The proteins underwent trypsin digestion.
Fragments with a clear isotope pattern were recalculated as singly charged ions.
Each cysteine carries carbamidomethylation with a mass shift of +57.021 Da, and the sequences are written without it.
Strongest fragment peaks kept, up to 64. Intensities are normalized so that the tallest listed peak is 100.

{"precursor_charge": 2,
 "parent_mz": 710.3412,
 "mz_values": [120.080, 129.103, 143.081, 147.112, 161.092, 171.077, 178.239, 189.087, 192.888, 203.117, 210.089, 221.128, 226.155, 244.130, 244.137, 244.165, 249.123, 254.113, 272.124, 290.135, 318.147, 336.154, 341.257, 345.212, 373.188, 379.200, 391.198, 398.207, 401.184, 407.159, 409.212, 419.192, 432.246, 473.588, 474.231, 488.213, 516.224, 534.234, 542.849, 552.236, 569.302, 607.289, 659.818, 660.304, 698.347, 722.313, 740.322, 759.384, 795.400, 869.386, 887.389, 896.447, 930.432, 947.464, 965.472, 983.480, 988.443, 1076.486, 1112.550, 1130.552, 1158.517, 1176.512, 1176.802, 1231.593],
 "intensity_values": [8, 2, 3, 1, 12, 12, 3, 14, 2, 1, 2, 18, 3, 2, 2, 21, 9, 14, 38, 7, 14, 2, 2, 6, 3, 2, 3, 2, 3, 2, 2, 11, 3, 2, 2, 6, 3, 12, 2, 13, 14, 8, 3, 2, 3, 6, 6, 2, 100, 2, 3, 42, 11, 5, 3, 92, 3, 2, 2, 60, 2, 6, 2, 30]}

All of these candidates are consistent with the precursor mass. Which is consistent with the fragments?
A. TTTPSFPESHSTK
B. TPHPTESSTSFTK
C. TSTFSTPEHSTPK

The answer is C, TSTFSTPEHSTPK.

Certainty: very high, 99%
Peaks accounted for:
795.400,y7
983.480,y9
1130.552,y10
896.447,y8
272.124,b3-H2O
1231.593,y11
244.165,y2
221.128,int TF-CO
189.087,b2
569.302,y5
318.147,int STF-H2O
161.092,a2
171.077,b2-H2O
419.192,b4-H2O
249.123,int TF
120.080,imm F
607.289,y11-H2O++
290.135,b3
345.212,y3
1176.512,b11
432.246,y4
698.347,y6
965.472,y9-H2O
988.443,b9
659.818,y12++
226.155,y2-H2O
398.207,y7++
336.154,int STF
1112.550,y10-H2O
1158.517,b11-H2O
129.103,y1-H2O
147.112,y1